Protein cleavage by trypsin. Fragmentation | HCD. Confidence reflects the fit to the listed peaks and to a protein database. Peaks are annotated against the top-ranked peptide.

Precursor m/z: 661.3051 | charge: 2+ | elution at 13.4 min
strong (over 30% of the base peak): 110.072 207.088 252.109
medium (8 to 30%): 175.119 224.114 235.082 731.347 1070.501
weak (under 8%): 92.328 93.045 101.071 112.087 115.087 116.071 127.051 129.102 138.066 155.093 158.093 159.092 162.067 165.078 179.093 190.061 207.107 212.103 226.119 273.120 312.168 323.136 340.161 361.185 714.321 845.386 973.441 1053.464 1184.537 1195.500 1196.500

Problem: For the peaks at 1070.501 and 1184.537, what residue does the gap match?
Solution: Spacing 114.036 -> asparagine (N), residue mass 114.043.

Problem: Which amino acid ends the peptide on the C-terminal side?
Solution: R, arginine.

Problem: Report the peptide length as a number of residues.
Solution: 11 residues in total.

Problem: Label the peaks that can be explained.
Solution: Imm-Q at 101.071 | Imm-H at 110.072 | Imm-R-NH3 at 112.087 | y1-NH3 at 158.093 | Imm-W at 159.092 | y1 at 175.119 | int(NP) at 212.103 | a2 at 224.114 | int(PQ) at 226.119 | b2-NH3 at 235.082 | b2 at 252.109 | y2-NH3 at 273.120 | int(NPQ) at 340.161 | y3 at 361.185 | y6-NH3 at 714.321 | y6 at 731.347 | y7 at 845.386 | y8 at 973.441 | y9-NH3 at 1053.464 | y9 at 1070.501 | y10 at 1184.537

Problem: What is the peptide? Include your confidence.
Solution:
1. HNPQNPSWADR (99%)

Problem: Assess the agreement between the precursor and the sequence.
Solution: Since the calculated m/z is 661.3052, the error works out to -0.2 ppm.